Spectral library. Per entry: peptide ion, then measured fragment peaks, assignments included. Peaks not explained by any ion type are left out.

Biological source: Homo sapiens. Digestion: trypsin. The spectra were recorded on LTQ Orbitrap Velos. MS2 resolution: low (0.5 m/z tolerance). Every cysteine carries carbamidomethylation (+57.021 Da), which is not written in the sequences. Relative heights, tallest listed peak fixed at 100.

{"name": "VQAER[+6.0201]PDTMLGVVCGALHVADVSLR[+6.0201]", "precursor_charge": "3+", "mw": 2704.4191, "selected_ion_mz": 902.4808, "peaks": [[451.80, 9, "y8^2"], [480.29, 49, "y4"], [595.35, 8, "y5"], [602.87, 13, "b11^2"], [652.46, 20, "y12^2 or b12^2"], [666.35, 28, "y6"], [701.98, 14, "y13^2 or b13^2"], [760.32, 8, "y21^3"], [765.40, 28, "y7"], [766.40, 8, "y7 13C"], [779.98, 8, "y15^2"], [802.37, 15, "b7"], [884.47, 28, "y8-18"], [885.40, 20, "y8-18 13C"], [952.65, 11, "y18^2"], [971.07, 33, "b18^2"], [1015.50, 15, "y9"], [1020.31, 16, "b19^2"], [1056.13, 12, "b20^2"], [1113.64, 100, "b21^2"], [1143.51, 19, "y11"], [1144.50, 8, "y11 13C"], [1147.51, 9, "b10"], [1204.46, 10, "b11"], [1402.57, 18, "y13 or b13"]]}
Estimated probability: 99%